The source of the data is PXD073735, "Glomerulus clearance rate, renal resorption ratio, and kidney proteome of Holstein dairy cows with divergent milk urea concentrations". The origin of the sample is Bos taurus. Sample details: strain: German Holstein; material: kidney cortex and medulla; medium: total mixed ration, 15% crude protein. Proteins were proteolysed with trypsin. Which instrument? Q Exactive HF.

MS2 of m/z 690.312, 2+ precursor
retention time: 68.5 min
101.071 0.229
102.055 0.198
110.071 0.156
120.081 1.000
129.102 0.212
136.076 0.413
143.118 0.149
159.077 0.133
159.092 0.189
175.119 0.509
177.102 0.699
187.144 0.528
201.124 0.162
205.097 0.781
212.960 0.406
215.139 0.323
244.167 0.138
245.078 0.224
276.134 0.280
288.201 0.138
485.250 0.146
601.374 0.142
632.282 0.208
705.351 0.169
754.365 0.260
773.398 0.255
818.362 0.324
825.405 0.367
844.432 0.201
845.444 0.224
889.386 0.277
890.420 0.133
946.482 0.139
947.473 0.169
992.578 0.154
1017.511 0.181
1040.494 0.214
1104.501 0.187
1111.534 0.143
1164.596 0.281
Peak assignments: [(175.119, "y(1) +R"), (485.250, "y(3) +YF"), (632.282, "y(4) +M(ox)"), (818.362, "y(5) +W"), (889.386, "y(6) +A"), (1104.501, "y(8) +SQ"), (205.097, "b(2) +GF"), (276.134, "b(3) +A"), (754.365, "y(5)-CH4SO"), (825.405, "y(6)-CH4SO"), (1040.494, "y(8)-CH4SO"), (1111.534, "y(9)-CH4SO"), (177.102, "a(2)"), (159.077, "internal AS"), (101.071, "immonium Q"), (120.081, "immonium F"), (136.076, "immonium Y"), (159.092, "immonium W")]
Sequence: GFASQAWM(ox)YFR
Match confidence: 0.99
Mods: oxidation on M8 | Elemental formula: C65H86N16O16S | Bonds covered: 7 of 10 | Source protein: Receptor for retinol uptake STRA6 (STRA6, Q0V8E7) | Position in protein: 271-281 | Protein's organism: Bos taurus | Precursor neutral mass: 1378.609 Da